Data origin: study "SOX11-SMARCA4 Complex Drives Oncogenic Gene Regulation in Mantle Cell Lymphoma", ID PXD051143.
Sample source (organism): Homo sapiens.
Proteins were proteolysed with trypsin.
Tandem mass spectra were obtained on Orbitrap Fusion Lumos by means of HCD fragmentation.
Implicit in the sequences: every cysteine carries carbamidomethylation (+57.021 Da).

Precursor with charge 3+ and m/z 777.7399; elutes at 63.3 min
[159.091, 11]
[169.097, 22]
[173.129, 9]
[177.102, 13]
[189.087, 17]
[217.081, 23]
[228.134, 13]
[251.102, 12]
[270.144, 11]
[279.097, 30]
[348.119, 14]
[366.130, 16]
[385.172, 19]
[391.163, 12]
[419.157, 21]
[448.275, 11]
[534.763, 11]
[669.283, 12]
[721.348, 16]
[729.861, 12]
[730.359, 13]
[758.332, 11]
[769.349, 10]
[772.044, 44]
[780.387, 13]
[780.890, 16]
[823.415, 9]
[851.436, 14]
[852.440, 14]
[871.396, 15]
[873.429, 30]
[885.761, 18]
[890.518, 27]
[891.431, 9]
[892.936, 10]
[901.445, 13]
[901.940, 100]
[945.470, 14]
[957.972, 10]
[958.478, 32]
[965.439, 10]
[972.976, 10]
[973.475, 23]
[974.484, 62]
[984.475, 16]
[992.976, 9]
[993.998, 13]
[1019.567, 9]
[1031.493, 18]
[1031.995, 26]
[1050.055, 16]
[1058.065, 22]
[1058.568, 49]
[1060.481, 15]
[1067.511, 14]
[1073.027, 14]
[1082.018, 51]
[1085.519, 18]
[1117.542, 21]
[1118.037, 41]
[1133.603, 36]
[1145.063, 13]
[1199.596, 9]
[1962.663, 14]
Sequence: SESGERPQITINEISEITSIK
Reliability: 90%
Runners-up: nothing close
Modifications: none
Monoisotopic mass: 2330.1965 Da
Error: +0.6 ppm
Explained intensity: 22%
Backbone bonds with an ion: 8 of 20
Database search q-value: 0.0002
Peak annotations:
- 448.275: y4
- 890.518: y8
- 1019.567: y9 +E
- 1133.603: y10 +N
- 1058.065: y19(2+)
- 217.081: b2 +SE
- 871.396: b8
- 984.475: b9 +I
- 1085.519: b10 +T
- 721.348: b13(2+) +INE
- 1067.511: b10-18
- 189.087: a2
- 1058.568: y19(2+) iso1